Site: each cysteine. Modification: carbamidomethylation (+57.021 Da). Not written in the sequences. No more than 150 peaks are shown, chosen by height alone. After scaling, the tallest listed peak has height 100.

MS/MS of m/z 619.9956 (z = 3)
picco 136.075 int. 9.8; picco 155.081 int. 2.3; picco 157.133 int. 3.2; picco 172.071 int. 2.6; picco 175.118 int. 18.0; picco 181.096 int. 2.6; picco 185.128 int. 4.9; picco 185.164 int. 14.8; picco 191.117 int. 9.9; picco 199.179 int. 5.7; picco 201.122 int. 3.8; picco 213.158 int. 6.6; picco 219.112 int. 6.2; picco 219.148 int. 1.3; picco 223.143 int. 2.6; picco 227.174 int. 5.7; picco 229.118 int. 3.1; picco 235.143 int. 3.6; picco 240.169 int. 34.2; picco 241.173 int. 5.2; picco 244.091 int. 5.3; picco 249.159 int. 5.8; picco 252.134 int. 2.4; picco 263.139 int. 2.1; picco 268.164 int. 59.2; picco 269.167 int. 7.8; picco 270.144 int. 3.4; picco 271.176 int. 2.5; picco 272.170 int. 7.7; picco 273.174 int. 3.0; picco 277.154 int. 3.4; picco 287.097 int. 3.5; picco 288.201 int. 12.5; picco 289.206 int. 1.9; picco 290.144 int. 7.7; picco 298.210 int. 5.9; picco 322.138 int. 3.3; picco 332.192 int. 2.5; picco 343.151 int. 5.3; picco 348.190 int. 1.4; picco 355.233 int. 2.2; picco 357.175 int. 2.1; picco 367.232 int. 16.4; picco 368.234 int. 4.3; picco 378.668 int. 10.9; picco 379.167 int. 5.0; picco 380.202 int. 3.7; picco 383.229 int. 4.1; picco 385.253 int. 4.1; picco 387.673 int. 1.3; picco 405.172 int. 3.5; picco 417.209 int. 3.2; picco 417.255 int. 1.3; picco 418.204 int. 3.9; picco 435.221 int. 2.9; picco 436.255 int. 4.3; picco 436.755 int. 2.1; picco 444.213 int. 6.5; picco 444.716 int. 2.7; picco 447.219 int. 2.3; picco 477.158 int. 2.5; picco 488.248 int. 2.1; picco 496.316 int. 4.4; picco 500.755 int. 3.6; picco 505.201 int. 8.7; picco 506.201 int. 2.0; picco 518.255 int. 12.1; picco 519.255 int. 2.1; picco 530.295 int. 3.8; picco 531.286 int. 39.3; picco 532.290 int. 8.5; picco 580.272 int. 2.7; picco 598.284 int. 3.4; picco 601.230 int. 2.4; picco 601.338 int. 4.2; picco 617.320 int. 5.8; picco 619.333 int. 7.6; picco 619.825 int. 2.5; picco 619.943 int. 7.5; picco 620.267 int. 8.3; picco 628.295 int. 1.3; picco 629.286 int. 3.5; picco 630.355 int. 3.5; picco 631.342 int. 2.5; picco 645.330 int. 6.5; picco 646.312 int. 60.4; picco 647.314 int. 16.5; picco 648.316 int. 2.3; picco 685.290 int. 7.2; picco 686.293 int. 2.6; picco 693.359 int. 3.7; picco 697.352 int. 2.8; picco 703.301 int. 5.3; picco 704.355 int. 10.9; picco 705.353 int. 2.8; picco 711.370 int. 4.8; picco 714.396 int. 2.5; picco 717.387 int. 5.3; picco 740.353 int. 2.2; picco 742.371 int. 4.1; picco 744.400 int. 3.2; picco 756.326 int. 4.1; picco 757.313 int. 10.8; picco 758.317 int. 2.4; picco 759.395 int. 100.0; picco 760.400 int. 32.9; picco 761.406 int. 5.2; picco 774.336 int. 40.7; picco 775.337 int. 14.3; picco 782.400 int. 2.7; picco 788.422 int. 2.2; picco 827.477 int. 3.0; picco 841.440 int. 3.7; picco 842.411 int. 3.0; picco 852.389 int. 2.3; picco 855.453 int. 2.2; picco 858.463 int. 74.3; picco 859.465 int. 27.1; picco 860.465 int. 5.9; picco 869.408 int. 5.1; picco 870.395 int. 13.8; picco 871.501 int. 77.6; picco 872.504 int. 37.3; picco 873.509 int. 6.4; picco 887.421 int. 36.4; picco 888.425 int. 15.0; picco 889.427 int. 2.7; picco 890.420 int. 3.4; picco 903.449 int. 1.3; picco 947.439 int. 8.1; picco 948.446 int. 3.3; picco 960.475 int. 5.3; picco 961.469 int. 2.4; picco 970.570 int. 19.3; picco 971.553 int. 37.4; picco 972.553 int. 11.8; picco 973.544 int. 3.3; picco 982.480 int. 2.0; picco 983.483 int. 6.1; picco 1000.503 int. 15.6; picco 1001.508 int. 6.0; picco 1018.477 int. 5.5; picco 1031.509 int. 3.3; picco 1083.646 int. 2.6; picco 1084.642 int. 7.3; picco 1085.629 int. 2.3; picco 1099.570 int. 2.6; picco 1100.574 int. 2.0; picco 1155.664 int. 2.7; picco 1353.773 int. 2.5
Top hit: FANGDPTALLVIDNELR (99%)
PTMs: none
Formula: C82H132N22O27
Calculated monoisotopic mass: 1856.9632 Da
Backbone bonds with an ion: 11 of 16
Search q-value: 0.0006
Ion assignments:
- int. AL-CO, 157.133
- int. NG, 172.071
- y1, 175.118
- int. AL, 185.128
- int. LV-CO, 185.164
- a2, 191.117
- int. LL-CO, 199.179
- int. ID-CO, 201.122
- int. LV, 213.158
- b2, 219.112
- int. LL, 227.174
- int. ID, 229.118
- int. NE, 244.091
- int. PTA-H2O, 252.134
- int. PTA, 270.144
- y2-NH3, 271.176
- int. NGD, 287.097
- y2, 288.201
- y2 iso1, 289.206
- int. ALL, 298.210
- int. NEL, 357.175
- y6^2+, 380.202
- int. PTAL, 383.229
- b5, 505.201
- b5 iso1, 506.201
- y4, 531.286
- y4 iso1, 532.290
- y5-NH3, 629.286
- y5, 646.312
- y5 iso1, 647.314
- y5 iso2, 648.316
- b7-H2O, 685.290
- b7-H2O iso1, 686.293
- b7, 703.301
- y6-NH3, 742.371
- b8-H2O, 756.326
- b8-NH3, 757.313
- b8-NH3 iso1, 758.317
- y6, 759.395
- y6 iso1, 760.400
- y6 iso2, 761.406
- b8, 774.336
- b8 iso1, 775.337
- y7-NH3, 841.440
- y7, 858.463
- y7 iso1, 859.465
- y7 iso2, 860.465
- b9-H2O, 869.408
- b9-NH3, 870.395
- b9, 887.421
- b9 iso1, 888.425
- b9 iso2, 889.427
- y8, 971.553
- y8 iso1, 972.553
- b10-NH3, 983.483
- b10, 1000.503
- b10 iso1, 1001.508
- b11, 1099.570
- b11 iso1, 1100.574
- y10, 1155.664
- y12, 1353.773

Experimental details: Sample conditions: organism: Synechococcus; treatment: cyanophage infection. The protease here was trypsin. Precursors were fragmented using HCD; instrument: Q Exactive.